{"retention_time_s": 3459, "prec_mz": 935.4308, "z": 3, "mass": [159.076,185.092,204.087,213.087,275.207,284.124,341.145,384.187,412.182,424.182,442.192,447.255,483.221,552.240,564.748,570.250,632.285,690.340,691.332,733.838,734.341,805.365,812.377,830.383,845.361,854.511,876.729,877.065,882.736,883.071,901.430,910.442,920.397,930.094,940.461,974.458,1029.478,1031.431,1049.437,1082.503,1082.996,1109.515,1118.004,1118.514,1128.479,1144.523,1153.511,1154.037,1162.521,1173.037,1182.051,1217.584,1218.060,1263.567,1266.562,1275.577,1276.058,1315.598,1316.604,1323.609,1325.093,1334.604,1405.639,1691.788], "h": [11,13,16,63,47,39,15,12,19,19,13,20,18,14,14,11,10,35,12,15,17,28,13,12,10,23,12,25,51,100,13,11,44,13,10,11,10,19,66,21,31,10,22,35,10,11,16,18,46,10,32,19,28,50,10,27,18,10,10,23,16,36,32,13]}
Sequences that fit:
1. GTPDAGAASEEKGDIAATLEDDNEGDKK (high)
Calculated monoisotopic mass: 2803.2632 Da; Matched intensity: 72%; Observed mass: 2803.271 Da; Order not fixed by the main ion series: G1-T2, P3-A5, G6-A7, S9-E10, E11-I15, N23-E24, G25-D26
Explained peaks: 159.076: b(2); 185.092: PD-CO internal; 213.087: PD internal; 275.207: y(2); 284.124: PDA internal; 341.145: PDAG internal; 412.182: PDAGA internal; 424.182: b(5)-H2O; 442.192: b(5); 447.255: y(4); 483.221: PDAGAA internal; 552.240: b(7)-H2O; 570.250: b(7); 632.285: y(11)++; 690.340: y(6); 805.365: y(7); 882.736: y(26)+++; 883.071: y(26)+++ 13C; 901.430: y(17)-NH3++; 920.397: y(8); 974.458: y(18)++; 1031.431: y(9)-H2O; 1049.437: y(9); 1082.503: y(20)++; 1082.996: y(20)++ 13C; 1118.004: y(21)++; 1118.514: y(21)++ 13C; 1153.511: b(13)-H2O; 1162.521: y(10); 1173.037: y(23)-H2O++; 1182.051: y(23)++; 1263.567: y(11); 1266.562: y(25)-NH3++; 1316.604: y(12)-H2O; 1323.609: y(26)++; 1334.604: y(12); 1405.639: y(13)

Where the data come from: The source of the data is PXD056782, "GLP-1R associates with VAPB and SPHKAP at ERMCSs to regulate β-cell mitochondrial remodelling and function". Origin (species): Rattus norvegicus. Experimental condition: material: beta cell line (insulinoma cells); extract: anti-FLAG co-immunoprecipitate, on-bead tryptic digest. The protein sample was treated with trypsin for digestion. MS/MS on Q Exactive, fragmentation by HCD.